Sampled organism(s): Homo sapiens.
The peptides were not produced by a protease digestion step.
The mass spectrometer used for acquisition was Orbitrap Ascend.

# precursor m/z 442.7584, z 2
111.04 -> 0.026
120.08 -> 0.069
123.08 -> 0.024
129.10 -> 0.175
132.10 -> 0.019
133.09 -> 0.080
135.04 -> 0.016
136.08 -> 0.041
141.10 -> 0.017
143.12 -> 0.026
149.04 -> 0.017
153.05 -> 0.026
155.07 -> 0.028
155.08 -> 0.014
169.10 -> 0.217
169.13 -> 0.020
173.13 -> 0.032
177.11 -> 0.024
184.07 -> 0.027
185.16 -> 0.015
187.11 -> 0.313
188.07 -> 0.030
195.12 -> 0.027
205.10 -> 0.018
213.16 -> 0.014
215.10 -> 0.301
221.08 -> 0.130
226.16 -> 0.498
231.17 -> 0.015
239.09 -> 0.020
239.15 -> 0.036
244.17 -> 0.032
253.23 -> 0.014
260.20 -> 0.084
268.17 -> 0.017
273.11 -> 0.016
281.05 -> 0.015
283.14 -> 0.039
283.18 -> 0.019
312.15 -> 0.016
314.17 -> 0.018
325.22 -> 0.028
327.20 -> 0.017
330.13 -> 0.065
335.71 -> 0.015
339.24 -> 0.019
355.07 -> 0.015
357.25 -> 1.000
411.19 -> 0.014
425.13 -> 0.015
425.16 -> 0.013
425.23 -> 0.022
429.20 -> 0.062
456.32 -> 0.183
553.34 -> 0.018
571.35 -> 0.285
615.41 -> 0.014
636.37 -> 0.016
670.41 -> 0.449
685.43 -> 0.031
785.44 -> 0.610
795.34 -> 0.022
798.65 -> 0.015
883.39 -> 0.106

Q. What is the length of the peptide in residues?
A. It contains 8 residues.

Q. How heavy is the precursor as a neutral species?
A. Neutral mass: 883.502 Da; formula: (m/z − 1.00728) × 2.

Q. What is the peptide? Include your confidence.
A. VDVDVPKL (99%)

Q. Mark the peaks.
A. 132.10 -> y1+, 187.11 -> a2+, 215.10 -> b2+, 226.16 -> int(PK), 260.20 -> y2+, 312.15 -> int(DVP), 314.17 -> b3+, 325.22 -> int(VPK), 330.13 -> int(DVD), 335.71 -> y6++, 339.24 -> y3-H2O+, 357.25 -> y3+, 411.19 -> b4-H2O+, 429.20 -> b4+, 456.32 -> y4+, 553.34 -> y5-H2O+, 571.35 -> y5+, 670.41 -> y6+, 785.44 -> y7+

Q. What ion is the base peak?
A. m/z 357.25, ion y3+, the last 3 residues (PKL), charge 1+.

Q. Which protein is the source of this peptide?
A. Neuroblast differentiation-associated protein AHNAK (AHNAK, Q09666), residues 2404 to 2411.

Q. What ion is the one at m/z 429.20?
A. You are looking at b4+ at m/z 429.20, which corresponds to the first 4 residues (VDVD), charge 1+.